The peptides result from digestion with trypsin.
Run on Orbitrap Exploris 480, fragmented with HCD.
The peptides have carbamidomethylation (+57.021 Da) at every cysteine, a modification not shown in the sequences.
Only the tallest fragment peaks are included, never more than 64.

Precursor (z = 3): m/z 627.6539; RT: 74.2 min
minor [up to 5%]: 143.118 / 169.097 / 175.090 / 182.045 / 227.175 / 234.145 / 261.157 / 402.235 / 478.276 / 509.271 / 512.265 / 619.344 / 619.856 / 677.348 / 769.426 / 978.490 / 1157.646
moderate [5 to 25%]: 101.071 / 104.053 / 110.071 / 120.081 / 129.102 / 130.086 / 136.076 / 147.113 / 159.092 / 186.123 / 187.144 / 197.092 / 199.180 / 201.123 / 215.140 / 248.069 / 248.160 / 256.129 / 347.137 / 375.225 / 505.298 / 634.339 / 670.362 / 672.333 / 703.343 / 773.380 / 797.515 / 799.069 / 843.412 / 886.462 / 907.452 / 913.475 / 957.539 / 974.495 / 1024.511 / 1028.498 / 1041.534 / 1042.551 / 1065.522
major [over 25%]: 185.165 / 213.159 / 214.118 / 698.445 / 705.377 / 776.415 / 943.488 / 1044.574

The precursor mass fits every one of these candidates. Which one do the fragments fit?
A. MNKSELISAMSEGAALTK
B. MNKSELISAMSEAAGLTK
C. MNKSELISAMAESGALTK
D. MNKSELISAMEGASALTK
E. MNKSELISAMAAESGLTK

Best fit: E
Series b and y, matched ions: 8 for A, 8 for B, 9 for C, 8 for D and 11 for E.

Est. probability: 99%
Interpreted peaks: 776.42 [y8] | 705.38 [y7] | 104.05 [immonium M] | 129.10 [y1-H2O] | 147.11 [y1] | 907.45 [y9] | 634.34 [y6] | 703.34 [b6] | 201.12 [y4-NH3++] | 505.30 [y5] | 974.50 [b9] | 1065.52 [y11] | 130.09 [y1-NH3] | 248.16 [y2] | 978.49 [y10]
Probable co-eluting peptide: VNVGLTYTFGGK, 2+, precursor 628.34. Ions: 214.12 [b2] | 261.16 [y3] | 509.27 [y5] | 672.33 [y6] | 773.38 [y7] | 886.46 [y8] | 943.49 [y9] | 1042.55 [y10]